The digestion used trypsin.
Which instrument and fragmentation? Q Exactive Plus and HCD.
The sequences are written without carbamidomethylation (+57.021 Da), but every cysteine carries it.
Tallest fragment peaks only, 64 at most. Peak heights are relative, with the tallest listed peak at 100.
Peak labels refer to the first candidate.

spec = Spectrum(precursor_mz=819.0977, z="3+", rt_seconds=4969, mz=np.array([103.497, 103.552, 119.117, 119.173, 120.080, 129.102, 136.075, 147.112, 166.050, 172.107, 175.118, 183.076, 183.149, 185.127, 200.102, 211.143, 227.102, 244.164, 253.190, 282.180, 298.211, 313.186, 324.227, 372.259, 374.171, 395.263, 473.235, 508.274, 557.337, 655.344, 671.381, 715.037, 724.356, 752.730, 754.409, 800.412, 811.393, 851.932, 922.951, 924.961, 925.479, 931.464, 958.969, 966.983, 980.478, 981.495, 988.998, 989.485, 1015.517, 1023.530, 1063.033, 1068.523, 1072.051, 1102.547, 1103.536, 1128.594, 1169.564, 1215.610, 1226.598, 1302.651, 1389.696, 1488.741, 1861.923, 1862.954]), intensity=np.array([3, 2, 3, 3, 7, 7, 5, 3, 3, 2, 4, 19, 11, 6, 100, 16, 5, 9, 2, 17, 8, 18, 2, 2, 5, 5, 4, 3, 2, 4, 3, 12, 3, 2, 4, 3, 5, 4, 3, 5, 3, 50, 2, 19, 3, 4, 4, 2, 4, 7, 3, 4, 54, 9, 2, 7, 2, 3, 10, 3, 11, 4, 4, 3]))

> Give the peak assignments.
y_1 (147.112); y_2 (244.164); y_3 (372.259); y_5 (557.337); y_6 (671.381); y_9 (1015.517); y_10 (1102.547); y_12 (1302.651); y_13 (1389.696); y_17 (1861.923); y_17++ (931.464); y_18++ (966.983); y_19++ (1023.530); y_20++ (1072.051); y_20+++ (715.037); y_21++ (1128.594); y_21+++ (752.730); b_2 (200.102); b_3 (313.186); y_1-H2O (129.102); y_17-NH3++ (922.951); b_2-NH3 (183.076); a_2 (172.107); internal-LP-CO (183.149); internal-LP (211.143); internal-PE (227.102); internal-PLA (282.180); internal-LPL (324.227); internal-PEF (374.171); internal-LPLA (395.263); internal-PEFV (473.235); internal-PLAPE (508.274); internal-PLAPEF (655.344); Imm-F (120.080)

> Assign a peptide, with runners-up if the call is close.
1) AQLPLAPEFVSSLSSQENGQKPK, probability 0.99
Probably co-isolated: IALLGTSGLSGSYIER (2+), giving y_1 (175.118); b_2 (185.127); b_3 (298.211); y_6 (724.356); y_7 (811.393); y_9 (981.495); y_10 (1068.523); y_12 (1226.598)